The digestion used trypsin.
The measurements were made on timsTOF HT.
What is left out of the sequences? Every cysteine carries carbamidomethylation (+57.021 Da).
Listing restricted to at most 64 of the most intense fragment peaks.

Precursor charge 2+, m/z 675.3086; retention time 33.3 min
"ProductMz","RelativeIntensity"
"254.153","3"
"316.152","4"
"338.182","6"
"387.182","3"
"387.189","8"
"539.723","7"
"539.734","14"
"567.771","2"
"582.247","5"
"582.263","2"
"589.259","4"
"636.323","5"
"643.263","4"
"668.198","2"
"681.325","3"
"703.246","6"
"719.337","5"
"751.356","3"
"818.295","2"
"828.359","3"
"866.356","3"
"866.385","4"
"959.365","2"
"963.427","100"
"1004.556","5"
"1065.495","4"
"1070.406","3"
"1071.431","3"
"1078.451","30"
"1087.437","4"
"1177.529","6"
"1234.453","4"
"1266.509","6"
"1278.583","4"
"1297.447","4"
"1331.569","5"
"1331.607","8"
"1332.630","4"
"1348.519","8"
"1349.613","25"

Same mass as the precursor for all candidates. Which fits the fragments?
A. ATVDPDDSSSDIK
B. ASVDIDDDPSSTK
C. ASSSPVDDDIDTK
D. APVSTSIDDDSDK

A: ATVDPDDSSSDIK. The counts of b and y ions that match are 10 for A, 1 for B, 1 for C and 1 for D.

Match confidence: very strong
Fragment ions: 254.153 b3-H2O; 316.152 TVD internal; 387.189 b4; 539.734 y10^2+; 589.259 y11^2+; 636.323 y6; 751.356 y7; 866.385 y8; 963.427 y9; 1078.451 y10; 1177.529 y11; 1278.583 y12; 1349.613 parent